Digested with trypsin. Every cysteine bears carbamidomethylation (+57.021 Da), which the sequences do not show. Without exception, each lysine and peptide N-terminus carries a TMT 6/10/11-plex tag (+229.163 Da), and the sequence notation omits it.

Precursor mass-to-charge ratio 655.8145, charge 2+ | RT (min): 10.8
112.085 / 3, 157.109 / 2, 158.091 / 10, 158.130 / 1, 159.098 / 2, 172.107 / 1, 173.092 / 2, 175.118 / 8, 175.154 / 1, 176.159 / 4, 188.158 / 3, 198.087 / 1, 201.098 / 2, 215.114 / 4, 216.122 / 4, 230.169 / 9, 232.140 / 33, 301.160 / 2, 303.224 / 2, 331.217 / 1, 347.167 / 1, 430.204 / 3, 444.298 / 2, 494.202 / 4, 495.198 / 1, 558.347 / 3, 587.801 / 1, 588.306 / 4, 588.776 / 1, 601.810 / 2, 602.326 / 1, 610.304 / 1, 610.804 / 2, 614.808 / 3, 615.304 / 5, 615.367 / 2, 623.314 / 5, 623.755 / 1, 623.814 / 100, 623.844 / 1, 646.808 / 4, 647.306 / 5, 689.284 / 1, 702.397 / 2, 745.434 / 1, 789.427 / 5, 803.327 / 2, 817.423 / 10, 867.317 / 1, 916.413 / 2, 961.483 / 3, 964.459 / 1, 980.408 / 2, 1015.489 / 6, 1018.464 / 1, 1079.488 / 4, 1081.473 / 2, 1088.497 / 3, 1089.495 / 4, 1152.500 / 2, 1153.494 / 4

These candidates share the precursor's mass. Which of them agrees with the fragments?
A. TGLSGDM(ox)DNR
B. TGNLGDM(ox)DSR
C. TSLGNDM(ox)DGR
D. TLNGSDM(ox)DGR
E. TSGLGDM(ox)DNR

It is D, TLNGSDM(ox)DGR. Matches (b and y ions) = 3 for A, 4 for B, 10 for C, 14 for D and 3 for E.

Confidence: 99%
Marked peaks:
* 175.12 = y1 +R
* 232.14 = y2 +G
* 347.17 = y3 +D
* 494.20 = y4 +M(ox)
* 867.32 = y8
* 980.41 = y9 +L
* 331.22 = b1 +T
* 444.30 = b2 +L
* 558.35 = b3 +N
* 615.37 = b4 +G
* 702.40 = b5 +S
* 817.42 = b6 +D
* 964.46 = b7 +M(ox)
* 1079.49 = b8 +D
* 157.11 = y1-H2O
* 158.09 = y1-NH3
* 215.11 = y2-NH3
* 430.20 = y4-CH4SO
* 689.28 = y7-CH4SO
* 803.33 = y8-CH4SO
* 916.41 = y9-CH4SO
* 1015.49 = b8-CH4SO
* 303.22 = a1
* 789.43 = a6
* 623.81 = precursor-CH4SO++
* 646.81 = precursor-H2O++
* 647.31 = precursor-NH3++
* 112.09 = imm(R-NH3)
* 230.17 = cleaved tag